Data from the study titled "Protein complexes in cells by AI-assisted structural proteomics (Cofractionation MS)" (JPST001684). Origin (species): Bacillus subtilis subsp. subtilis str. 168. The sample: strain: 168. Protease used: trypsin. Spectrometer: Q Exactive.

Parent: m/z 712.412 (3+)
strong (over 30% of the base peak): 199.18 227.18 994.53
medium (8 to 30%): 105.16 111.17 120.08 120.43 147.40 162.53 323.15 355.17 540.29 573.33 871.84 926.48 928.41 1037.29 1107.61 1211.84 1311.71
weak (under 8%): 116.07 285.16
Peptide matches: {"ILLNGSLIGFIGQVHPSLEK": "90%"}
Monoisotopic mass: 2134.2150 Da
Intensity explained: 70%
Backbone bonds with an ion: 5 of 19
Neutral mass: 2134.214 Da
Termini: one end was not made by the enzyme
Residues whose order the peaks leave open: L3-I8, G9-F10, G12-H15, P16-K20
Annotation:
* 199.18 = a2
* 227.18 = b2
* 994.53 = y9
* 573.33 = y5
* 120.08 = imm. F
* 1311.71 = y12
* 1107.61 = y10